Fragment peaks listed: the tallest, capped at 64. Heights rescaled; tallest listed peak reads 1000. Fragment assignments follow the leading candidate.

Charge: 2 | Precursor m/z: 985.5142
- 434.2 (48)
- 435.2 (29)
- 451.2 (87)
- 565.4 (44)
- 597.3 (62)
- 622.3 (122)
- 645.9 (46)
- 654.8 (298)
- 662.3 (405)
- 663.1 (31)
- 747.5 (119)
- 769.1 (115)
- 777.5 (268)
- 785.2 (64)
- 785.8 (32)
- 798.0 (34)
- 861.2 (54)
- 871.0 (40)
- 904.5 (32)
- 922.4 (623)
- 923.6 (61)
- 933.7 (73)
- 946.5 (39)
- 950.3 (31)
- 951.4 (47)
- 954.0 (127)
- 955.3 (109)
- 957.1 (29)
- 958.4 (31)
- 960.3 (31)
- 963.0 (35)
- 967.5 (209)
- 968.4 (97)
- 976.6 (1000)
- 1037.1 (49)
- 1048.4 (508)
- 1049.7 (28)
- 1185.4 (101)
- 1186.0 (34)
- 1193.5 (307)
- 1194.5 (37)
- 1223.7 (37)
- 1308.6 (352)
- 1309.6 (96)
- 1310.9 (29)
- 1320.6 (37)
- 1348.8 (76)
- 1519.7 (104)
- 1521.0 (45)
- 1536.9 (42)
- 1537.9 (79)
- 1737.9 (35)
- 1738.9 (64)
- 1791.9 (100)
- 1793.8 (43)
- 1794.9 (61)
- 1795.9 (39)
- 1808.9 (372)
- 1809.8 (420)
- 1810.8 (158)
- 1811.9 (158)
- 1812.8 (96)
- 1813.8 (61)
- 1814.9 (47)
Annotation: 451.2 y1; 565.4 y2; 622.3 y3; 922.4 y5; 1193.5 y7; 597.3 y7 2+; 1308.6 y8; 654.8 y8 2+; 769.1 y10 2+; 434.2 b1; 662.3 b3; 777.5 b4; 1048.4 b6; 1185.4 b7; 904.5 y5-H2O; 1320.6 a8; 1519.7 b10 or y10-NH3; 976.6 prec-H2O 2+; 923.6 y5 iso1; 1194.5 y7 iso1; 1309.6 y8 iso1
Peptide: (+304.21)-ELDDRDHYGNK(+304.21) [99%]
PTMs: a TMTpro tag on the N-terminus and a TMTpro tag on K11
Molecular formula: C72[13C]14H134N20[15N]4O28
Monoisotopic mass: 1969.0150 Da
Error: -0.6 ppm
Matched intensity: 58%
Cleavages seen: 8 of 10
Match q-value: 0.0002
Protein: DNA-directed RNA polymerase II subunit RPB2 (Polr2b, Q8CFI7)
Location: 381-391
Protein's organism: Mus musculus
Residues whose order the peaks leave open: L2-D3, R5-D6

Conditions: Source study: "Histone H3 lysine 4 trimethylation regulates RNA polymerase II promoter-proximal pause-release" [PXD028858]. The sample was prepared from Mus musculus. The sample: strain: E14 embryonic stem cells, DPY30-mAID; material: cells; extract: immunoprecipitate; mixed conditions: vehicle (DMSO) 0 h and auxin 8 h; anti-RNA polymerase II and IgG control pull-downs. Protein digestion was performed with trypsin. The measurements used Orbitrap Fusion Lumos as the mass spectrometer and CID for fragmentation. Fragment m/z values are accurate only to about 0.5.